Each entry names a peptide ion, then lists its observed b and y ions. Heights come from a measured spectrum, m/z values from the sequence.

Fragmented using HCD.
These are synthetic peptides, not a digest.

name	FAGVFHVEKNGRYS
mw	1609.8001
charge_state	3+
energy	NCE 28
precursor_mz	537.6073
    (106.0499 5) y(1)
    (219.1128 16) b(2)
    (269.1132 1) y(2)
    (276.1343 5) b(3)
    (362.6905 1) y(6)++
    (375.2027 2) b(4)
    (476.7460 1) y(8)++
    (482.2358 2) y(4)
    (545.2755 9) y(9)++
    (596.2787 3) y(5)
    (618.8096 19) y(10)++
    (668.3439 4) y(11)++
    (696.8546 100) y(12)++
    (724.3737 3) y(6)
    (732.3731 48) y(13)++
    (853.4163 4) y(7)
    (952.4847 4) y(8)

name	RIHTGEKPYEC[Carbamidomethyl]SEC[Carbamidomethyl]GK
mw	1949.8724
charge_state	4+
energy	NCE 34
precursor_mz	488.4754
    (147.1128 21) y(1)
    (204.1293 80) b(3)++
    (204.1343 80) y(2)
    (254.6532 17) b(4)++
    (270.1924 53) b(2)
    (283.1639 6) b(5)++
    (290.6234 2) y(5)++
    (307.1751 4) b(8)+++
    (347.6852 18) b(6)++
    (361.5296 6) b(9)+++
    (364.1649 91) y(3)
    (370.6387 10) y(6)++
    (404.5438 13) b(10)+++
    (407.2514 96) b(3)
    (411.7327 16) b(7)++
    (457.8873 6) b(11)+++
    (460.2591 9) b(8)++
    (486.8980 2) b(12)+++
    (493.2075 39) y(4)
    (508.2990 4) b(4)
    (541.7907 10) b(9)++
    (565.2181 11) y(9)++
    (565.3205 5) b(5)
    (580.2396 100) y(5)
    (606.3120 23) b(10)++
    (629.2656 17) y(10)++
    (686.3273 7) b(11)++
    (694.3631 33) b(6)
    (722.2976 21) y(12)++
    (729.8433 7) b(12)++
    (740.2702 89) y(6)
    (772.8214 14) y(13)++
    (794.3646 8) b(13)++
    (822.4581 13) b(7)
    (869.3128 34) y(7)
    (1032.3761 12) y(8)
    (1129.4288 51) y(9)
    (1257.5238 2) y(10)

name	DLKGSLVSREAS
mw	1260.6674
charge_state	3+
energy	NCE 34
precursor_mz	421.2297
    (106.0499 21) y(1)
    (177.0870 1) y(2)
    (229.1183 4) b(2)
    (306.1296 1) y(3)
    (324.6692 1) y(6)++
    (357.2133 3) b(3)
    (381.2112 1) y(7)++
    (414.2347 5) b(4)
    (462.2307 9) y(4)
    (478.7798 1) b(9)++
    (501.2667 16) b(5)
    (517.2855 2) y(10)++
    (543.3011 4) b(10)++
    (549.2627 100) y(5)
    (614.3508 23) b(6)
    (648.3311 20) y(6)
    (761.4152 1) y(7)
    (905.4687 1) y(9)

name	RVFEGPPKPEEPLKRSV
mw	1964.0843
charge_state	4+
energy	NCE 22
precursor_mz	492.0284
    (118.0863 18) y(1)
    (350.2292 38) y(6)++
    (403.2452 3) b(3)
    (414.7505 19) y(7)++
    (422.8874 4) b(11)+++
    (459.6014 5) y(12)+++
    (478.6086 100) y(13)+++
    (479.2718 37) y(8)++
    (489.3144 6) y(4)
    (527.7982 17) y(9)++
    (532.2878 42) b(4)
    (569.3062 26) b(10)++
    (589.3093 24) b(5)
    (633.8275 27) b(11)++
    (640.3721 23) y(11)++

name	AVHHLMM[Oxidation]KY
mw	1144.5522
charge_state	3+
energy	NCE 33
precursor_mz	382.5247
    (171.1128 18) b(2)
    (182.0812 82) y(1)
    (308.1717 51) b(3)
    (310.1761 100) y(2)
    (419.7011 24) y(6)++
    (445.2306 26) b(4)
    (457.2115 22) y(3)
    (488.2306 22) y(7)++
    (558.3147 18) b(5)
    (588.2520 25) y(4)
    (689.3552 16) b(6)
    (701.3361 30) y(5)
    (838.3950 25) y(6)

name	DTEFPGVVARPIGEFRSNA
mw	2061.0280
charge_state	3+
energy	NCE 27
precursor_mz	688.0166
    (217.0819 6) b(2)
    (346.1245 15) b(3)
    (493.1929 3) b(4)
    (573.8044 2) y(10)++
    (594.2994 2) y(5)
    (609.3229 3) y(11)++
    (658.8571 7) y(12)++
    (670.3539 4) b(13)++
    (708.3913 2) y(13)++
    (736.9020 7) y(14)++
    (785.4285 100) y(15)++
    (808.4094 1) b(15)++
    (858.9626 15) y(16)++
    (923.4839 10) y(17)++
    (990.5003 1) y(9)

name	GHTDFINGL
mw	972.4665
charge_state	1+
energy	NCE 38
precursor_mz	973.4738
    (195.0876 100) b(2)
    (296.1353 21) b(3)
    (411.1623 36) b(4)
    (558.2307 17) b(5)

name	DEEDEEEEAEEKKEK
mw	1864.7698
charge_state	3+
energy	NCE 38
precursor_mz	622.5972
    (147.1128 23) y(1)
    (245.0768 100) b(2)
    (276.1554 20) y(2)
    (374.1194 25) b(3)
    (404.2504 21) y(3)
    (431.2375 10) y(7)++
    (495.7588 5) y(8)++
    (532.3453 22) y(4)
    (560.2800 9) y(9)++
    (624.8013 12) y(10)++
    (661.3879 20) y(5)
    (689.3226 11) y(11)++
    (746.8361 18) y(12)++
    (790.4305 19) y(6)
    (811.3574 16) y(13)++
    (861.4677 32) y(7)
    (990.5102 22) y(8)
    (1119.5529 21) y(9)
    (1248.5955 8) y(10)